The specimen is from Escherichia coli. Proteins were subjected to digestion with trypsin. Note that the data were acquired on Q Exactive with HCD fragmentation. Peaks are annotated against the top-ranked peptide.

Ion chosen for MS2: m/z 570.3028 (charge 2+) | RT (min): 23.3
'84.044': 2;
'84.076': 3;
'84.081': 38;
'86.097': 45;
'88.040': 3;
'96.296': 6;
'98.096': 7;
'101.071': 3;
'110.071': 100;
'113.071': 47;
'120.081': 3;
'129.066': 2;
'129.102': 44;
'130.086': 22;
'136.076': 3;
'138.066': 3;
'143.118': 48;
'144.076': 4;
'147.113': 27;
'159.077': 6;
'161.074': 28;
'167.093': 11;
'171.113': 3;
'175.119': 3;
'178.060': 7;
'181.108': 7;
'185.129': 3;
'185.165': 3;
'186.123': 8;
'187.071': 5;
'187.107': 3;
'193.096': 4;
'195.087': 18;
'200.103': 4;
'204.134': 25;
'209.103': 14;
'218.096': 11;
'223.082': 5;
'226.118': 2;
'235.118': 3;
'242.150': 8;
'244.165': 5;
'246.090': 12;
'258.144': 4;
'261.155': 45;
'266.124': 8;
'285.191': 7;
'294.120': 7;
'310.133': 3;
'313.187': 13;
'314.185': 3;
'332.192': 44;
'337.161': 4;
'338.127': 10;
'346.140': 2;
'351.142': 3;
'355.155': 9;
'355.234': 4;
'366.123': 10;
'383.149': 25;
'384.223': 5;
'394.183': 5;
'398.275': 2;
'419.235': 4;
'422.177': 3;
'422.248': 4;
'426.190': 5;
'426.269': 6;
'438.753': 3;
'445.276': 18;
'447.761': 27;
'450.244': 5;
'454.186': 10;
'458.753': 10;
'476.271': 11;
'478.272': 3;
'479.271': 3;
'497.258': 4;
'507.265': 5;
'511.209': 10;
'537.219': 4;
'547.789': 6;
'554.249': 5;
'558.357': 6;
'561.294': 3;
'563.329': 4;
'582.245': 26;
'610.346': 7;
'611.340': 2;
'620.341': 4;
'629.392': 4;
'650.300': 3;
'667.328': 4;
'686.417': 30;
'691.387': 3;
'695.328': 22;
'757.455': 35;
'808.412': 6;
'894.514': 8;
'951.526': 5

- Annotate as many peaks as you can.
  K-NH3 immonium (84.08) | L/I immonium (86.10) | int(AG-CO) (101.07) | H immonium (110.07) | int(AG) (129.07) | y1-H2O (129.10) | y1-NH3 (130.09) | y1 (147.11) | a1 (161.07) | int(GH-CO) (167.09) | int(HA-CO) (181.11) | int(AI) (185.13) | y2-H2O (186.12) | y2-NH3 (187.11) | int(GH) (195.09) | int(AGA) (200.10) | y2 (204.13) | int(HA) (209.10) | a2 (218.10) | int(GAI) (242.15) | b2 (246.09) | y3 (261.16) | int(GHA) (266.12) | int(AGAI) (313.19) | y4 (332.19) | int(HAGA) (337.16) | a3 (355.16) | int(GAII) (355.23) | b3 (383.15) | a4 (426.19) | y5 (445.28) | y10++ (447.76) | b4 (454.19) | y11++ (476.27) | b5 (511.21) | a6 (554.25) | y6 (558.36) | p-H2O++ (561.29) | b6 (582.25) | y7 (629.39) | y8 (686.42) | b7 (695.33) | y9 (757.46) | b8 (808.41) | y10 (894.51)

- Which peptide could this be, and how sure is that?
  [+57.0215]-MGHAGAIIAGGK
Confidence in the match: 85%

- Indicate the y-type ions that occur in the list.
  y1, y2, y3, y4, y5, y6, y7, y8, y9, y10 and y11.

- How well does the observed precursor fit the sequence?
  The theoretical value, m/z 570.3031, yields a relative error of -0.6 ppm.

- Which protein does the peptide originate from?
  Succinate--CoA ligase [ADP-forming] subunit alpha (sucD, P0AGF1), residues 245 to 256.

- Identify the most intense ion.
  At m/z 110.071: H immonium, corresponding to the immonium ion of histidine.